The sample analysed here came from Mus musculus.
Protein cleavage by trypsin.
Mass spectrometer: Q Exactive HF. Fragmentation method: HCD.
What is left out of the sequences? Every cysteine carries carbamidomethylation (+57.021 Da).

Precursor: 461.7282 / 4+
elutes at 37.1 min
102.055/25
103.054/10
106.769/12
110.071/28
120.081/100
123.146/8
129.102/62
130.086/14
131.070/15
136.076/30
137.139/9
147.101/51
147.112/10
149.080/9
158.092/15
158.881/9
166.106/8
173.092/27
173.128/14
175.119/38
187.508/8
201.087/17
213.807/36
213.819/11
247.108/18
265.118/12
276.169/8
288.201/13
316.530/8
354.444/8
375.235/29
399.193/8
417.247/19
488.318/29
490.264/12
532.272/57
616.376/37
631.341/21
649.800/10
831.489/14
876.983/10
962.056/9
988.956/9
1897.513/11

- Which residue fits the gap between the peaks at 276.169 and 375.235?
  Taking the difference yields 99.066, in agreement with valine (V), residue mass 99.068.

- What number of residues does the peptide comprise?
  15 residues in total.

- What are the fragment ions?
  175.119 y1
288.201 y2
488.318 y4
616.376 y5
276.169 b2
375.235 b3
490.264 b4
158.092 y1-NH3
102.055 E immonium
110.071 H immonium
120.081 F immonium

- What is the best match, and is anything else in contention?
  FKVDNDENEHQLSLR
ID confidence: 0.98
Close rivals: none in contention

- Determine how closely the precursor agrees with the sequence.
  The calculated m/z equals 461.7288; accordingly, the error equals -1.3 ppm.